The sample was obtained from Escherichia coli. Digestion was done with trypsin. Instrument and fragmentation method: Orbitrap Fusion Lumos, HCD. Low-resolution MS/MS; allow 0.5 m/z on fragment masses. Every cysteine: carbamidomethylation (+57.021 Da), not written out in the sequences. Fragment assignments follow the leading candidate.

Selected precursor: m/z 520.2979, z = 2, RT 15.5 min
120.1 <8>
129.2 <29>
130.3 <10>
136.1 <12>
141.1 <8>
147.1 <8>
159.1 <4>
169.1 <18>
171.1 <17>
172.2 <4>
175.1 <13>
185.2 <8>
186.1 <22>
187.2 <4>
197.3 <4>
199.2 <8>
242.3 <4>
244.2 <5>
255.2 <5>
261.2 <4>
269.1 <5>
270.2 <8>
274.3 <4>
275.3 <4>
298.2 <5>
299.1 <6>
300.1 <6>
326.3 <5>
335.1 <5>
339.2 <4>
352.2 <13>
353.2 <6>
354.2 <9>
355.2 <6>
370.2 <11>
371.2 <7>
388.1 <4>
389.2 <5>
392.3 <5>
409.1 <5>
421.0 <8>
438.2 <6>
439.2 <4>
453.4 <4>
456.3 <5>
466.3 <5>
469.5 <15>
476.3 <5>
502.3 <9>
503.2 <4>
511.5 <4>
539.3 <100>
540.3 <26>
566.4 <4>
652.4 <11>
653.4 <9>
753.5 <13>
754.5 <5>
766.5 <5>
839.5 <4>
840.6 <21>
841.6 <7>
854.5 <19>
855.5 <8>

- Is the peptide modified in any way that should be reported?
  No, none.

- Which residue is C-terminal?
  Arginine (R).

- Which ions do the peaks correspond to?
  {"175.1": "y1", "274.3": "y2", "539.3": "y5", "652.4": "y6", "753.5": "y7", "854.5": "y8", "186.1": "b2", "388.1": "b4", "766.5": "b8", "354.2": "y3-NH3", "169.1": "b2-NH3", "269.1": "b3-H2O", "370.2": "b4-H2O", "270.2": "b3-NH3 or y5(2+)", "540.3": "y5 iso1", "754.5": "y7 iso1", "855.5": "y8 iso1"}

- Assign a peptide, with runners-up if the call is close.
  GQTTIPAPVR
Match probability: 99%

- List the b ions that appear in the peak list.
  b2, b4 and b8.

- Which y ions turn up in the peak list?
  y1, y2, y5, y6, y7 and y8.